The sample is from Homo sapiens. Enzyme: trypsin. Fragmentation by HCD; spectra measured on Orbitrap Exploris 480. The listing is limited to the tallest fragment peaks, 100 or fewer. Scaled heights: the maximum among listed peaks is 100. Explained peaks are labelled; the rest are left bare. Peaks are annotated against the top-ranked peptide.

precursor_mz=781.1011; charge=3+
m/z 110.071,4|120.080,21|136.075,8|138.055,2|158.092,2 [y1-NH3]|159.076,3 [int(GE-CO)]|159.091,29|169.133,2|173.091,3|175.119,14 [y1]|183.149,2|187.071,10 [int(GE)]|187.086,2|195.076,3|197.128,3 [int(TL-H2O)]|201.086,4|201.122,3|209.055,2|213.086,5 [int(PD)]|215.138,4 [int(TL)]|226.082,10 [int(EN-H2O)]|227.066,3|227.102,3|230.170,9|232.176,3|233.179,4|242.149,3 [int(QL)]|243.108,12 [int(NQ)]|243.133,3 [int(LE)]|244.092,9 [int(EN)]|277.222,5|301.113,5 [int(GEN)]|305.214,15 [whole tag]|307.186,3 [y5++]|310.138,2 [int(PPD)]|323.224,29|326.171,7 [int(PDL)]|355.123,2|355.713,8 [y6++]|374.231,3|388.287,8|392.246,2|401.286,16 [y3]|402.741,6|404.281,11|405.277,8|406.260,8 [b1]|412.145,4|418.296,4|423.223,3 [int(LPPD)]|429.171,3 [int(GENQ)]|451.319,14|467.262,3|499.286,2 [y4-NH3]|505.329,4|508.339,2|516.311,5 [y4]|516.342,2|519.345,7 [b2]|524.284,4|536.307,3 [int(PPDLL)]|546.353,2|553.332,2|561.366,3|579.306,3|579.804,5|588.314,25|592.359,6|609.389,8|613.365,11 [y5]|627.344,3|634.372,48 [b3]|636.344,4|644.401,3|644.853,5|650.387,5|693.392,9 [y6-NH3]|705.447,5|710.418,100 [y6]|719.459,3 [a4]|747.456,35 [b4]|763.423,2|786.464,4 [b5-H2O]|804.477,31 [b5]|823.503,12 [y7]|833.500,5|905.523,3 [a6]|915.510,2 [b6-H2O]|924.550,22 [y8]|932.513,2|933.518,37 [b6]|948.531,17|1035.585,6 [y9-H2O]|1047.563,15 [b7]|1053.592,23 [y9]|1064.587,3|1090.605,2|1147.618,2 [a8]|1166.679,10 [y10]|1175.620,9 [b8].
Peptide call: (tmtpro)-TLDLGENQLETLPPDLLR [confident]
Modifications: a TMTpro tag on the N-terminus | Chemical formula: C97[13C]7H174N24[15N]2O34 | Monoisotopic mass: 2340.2861 Da | Precursor mass error: -2.0 ppm | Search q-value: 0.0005 | Protein match: Leucine-rich alpha-2-glycoprotein (LRG1, P02750) | Protein positions: 192-209 | Taxon: Homo sapiens | Precursor neutral mass: 2340.281 Da